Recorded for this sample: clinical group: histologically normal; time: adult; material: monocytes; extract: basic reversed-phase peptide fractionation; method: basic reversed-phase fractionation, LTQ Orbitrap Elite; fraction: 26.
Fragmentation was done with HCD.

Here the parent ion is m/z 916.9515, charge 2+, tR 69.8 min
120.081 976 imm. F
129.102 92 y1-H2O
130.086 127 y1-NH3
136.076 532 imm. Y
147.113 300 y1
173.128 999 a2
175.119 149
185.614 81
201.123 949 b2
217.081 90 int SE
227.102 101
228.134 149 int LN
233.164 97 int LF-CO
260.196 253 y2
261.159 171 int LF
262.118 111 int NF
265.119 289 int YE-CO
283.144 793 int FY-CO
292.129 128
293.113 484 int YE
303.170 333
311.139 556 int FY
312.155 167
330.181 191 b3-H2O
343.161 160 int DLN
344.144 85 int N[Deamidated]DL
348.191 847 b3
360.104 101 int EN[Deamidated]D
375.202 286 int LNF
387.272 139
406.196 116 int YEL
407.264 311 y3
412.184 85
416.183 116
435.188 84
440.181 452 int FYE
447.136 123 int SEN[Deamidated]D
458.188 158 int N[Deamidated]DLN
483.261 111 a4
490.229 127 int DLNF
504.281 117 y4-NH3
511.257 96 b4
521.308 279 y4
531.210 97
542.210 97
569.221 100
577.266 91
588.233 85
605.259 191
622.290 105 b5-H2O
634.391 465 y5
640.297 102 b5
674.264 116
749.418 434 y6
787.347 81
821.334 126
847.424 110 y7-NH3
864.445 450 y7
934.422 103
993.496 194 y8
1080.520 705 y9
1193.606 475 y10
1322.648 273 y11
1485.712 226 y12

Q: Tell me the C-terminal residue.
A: Residue: lysine (K).

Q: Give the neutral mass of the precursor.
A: Applying (m/z − 1.00728) × 2 yields 1831.888 Da.

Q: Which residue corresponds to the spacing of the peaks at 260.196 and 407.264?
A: The separation is 147.068, consistent with phenylalanine (F) at residue mass 147.068.

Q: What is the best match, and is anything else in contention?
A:
1. SLFYELSEN[Deamidated]DLNFIK: very high, 99%

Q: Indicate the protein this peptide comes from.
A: Elongation factor 2 (EEF2, P13639), residues 76 to 90.

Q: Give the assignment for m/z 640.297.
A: Identity of m/z 640.297: b5 - the first 5 residues (SLFYE), charge 1+.

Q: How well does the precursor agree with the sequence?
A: m/z (calc) = 916.9513; error = +0.2 ppm.

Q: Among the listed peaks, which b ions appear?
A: b2, b3, b4 and b5.